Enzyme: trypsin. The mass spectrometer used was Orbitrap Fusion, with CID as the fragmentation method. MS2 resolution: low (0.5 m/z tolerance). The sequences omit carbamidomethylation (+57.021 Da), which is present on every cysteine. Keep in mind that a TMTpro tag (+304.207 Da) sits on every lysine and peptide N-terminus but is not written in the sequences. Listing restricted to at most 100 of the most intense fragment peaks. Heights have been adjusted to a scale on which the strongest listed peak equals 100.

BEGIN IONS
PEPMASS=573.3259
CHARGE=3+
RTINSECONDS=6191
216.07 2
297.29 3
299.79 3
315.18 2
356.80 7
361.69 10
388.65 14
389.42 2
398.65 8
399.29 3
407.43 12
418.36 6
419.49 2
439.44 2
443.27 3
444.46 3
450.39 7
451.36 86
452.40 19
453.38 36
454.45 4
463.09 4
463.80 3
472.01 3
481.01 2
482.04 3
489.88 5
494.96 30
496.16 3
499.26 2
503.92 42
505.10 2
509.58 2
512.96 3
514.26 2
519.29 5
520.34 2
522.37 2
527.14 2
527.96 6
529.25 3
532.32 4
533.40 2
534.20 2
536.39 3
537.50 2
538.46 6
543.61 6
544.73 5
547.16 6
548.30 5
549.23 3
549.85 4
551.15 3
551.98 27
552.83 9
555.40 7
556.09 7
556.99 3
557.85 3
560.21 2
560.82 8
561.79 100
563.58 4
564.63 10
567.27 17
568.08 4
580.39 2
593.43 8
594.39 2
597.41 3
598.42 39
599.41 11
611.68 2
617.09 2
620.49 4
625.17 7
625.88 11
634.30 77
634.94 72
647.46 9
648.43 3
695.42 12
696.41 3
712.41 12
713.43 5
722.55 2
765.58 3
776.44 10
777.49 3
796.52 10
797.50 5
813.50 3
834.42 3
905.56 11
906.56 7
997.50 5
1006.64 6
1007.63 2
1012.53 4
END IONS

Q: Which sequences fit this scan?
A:
* LTQEETNFK, probability 0.99

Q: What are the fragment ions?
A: 388.65 -> b4++, 407.43 -> y4++, 418.36 -> b1, 419.49 -> b1 iso1, 451.36 -> y1, 452.40 -> y1 iso1, 453.38 -> b5++, 494.96 -> b6-H2O++, 503.92 -> b6++, 519.29 -> b2, 520.34 -> b2 iso1, 551.98 -> b7-H2O++, 560.82 -> b7++, 567.27 -> precursor-H2O+++, 598.42 -> y2, 599.41 -> y2 iso1, 634.30 -> b8++, 647.46 -> b3, 648.43 -> b3 iso1, 695.42 -> y3-NH3, 696.41 -> y3-NH3 iso1, 712.41 -> y3, 713.43 -> y3 iso1, 776.44 -> b4, 777.49 -> b4 iso1, 796.52 -> y4-NH3, 797.50 -> y4-NH3 iso1, 813.50 -> y4, 905.56 -> b5, 906.56 -> b5 iso1, 1006.64 -> b6, 1007.63 -> b6 iso1

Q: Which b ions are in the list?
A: b1, b2, b3, b4, b5, b6, b7 and b8.